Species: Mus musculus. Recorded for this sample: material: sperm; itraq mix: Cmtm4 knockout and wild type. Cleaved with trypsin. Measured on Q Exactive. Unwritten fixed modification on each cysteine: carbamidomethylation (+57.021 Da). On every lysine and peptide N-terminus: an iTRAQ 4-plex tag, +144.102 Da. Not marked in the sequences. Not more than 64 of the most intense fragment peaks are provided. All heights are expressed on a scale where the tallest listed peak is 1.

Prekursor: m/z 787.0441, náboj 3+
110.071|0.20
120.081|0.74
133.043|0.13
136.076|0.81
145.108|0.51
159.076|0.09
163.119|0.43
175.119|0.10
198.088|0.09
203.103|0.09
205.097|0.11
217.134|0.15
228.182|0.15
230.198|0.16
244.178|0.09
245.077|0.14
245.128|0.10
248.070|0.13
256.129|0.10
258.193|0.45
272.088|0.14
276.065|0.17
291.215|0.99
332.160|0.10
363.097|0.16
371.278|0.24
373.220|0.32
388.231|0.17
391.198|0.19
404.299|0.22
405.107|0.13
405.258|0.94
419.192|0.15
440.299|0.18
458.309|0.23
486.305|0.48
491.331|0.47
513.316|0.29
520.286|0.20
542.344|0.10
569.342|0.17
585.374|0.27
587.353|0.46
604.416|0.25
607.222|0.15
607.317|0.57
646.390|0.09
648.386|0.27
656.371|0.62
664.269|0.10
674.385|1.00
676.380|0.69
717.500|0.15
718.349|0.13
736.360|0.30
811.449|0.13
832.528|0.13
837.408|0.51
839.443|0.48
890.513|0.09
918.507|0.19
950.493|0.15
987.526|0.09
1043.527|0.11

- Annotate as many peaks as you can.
  b5 = 674.385, y1 = 291.215, y2 = 405.258, imm(F) = 120.081, b5-18 = 656.371, y4 = 607.317, whole tag = 145.108, y6 = 837.408, b4 = 587.353, b1 = 258.193, y5 = 736.360, b2 = 371.278, b3 = 458.309, y3 = 520.286, b7 = 918.507, b3-18 = 440.299, CD internal = 276.065, y2-17 = 388.231, b4-18 = 569.342, a1 = 230.198, SCD internal = 363.097, PFSCD internal = 607.222, SPFS internal = 419.192, PF-28 internal = 217.134, y7 = 950.493, DE internal = 245.077, y5-18 = 718.349, imm(C(cam)) = 133.043, CDE internal = 405.107, SC internal = 248.070, SPF internal = 332.160, PF internal = 245.128, a7 = 890.513, a5 = 646.390, b8-18 = 987.526

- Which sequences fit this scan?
  LLSESPFSCDELTESDNK (very high)

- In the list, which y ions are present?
  y1, y2, y3, y4, y5, y6 and y7.

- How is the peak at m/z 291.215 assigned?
  m/z 291.215 is y1: the last residue (K), charge 1+.

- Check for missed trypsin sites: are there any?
  There are none.